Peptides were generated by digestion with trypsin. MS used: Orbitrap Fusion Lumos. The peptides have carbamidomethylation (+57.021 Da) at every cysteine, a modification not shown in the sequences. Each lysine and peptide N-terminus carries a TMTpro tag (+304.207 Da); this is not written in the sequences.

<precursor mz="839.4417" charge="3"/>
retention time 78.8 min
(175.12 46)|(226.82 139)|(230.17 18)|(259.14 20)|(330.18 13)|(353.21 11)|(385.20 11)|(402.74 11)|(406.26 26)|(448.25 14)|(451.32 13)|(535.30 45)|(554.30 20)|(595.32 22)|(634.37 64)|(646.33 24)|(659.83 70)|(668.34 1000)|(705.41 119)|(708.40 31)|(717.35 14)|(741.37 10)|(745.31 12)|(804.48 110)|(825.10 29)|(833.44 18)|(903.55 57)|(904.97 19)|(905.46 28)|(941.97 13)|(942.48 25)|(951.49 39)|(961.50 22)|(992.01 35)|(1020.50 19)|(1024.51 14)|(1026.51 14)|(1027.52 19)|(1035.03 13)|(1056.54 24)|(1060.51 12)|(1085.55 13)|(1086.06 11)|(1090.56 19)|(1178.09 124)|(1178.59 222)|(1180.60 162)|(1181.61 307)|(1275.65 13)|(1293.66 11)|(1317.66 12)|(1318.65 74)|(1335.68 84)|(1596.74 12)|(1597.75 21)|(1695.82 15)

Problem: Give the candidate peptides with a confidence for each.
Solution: TEVAVVYDPMRNELFTATR
Conf.: near certain
Lower-ranked matches: none

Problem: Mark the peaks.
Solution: y1 175.12, y4 448.25, y5 595.32, y6 708.40, y8 951.49, y9(2+) 554.30, y11 1335.68, y11(2+) 668.34, y16(2+) 941.97, b1 406.26, b2 535.30, b3 634.37, b4 705.41, b5 804.48, b6 903.55, b13(2+) 904.97, b14(2+) 961.50, b15(2+) 1035.03, y2-NH3 259.14, y3-NH3 330.18, y9-NH3 1090.56, y11-H2O 1317.66, y11-NH3 1318.65, y11-NH3(2+) 659.83, y12-NH3(2+) 717.35, y13-NH3 1596.74, y14-NH3 1695.82, b15-NH3(2+) 1026.51, parent-H2O(3+) 833.44, internal-PMR 385.20, internal-PMRNEL 741.37, b13(2+) iso1 905.46, y16(2+) iso1 942.48, y13-NH3 iso1 1597.75

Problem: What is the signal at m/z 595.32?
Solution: Identity of m/z 595.32: y5 - the last 5 residues (FTATR), charge 1+.

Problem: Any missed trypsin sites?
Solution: missed=1; after R11.

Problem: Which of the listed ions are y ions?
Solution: y1, y4, y5, y6, y8, y9, y11 and y16.

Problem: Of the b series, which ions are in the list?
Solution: b1, b2, b3, b4, b5, b6, b13, b14 and b15.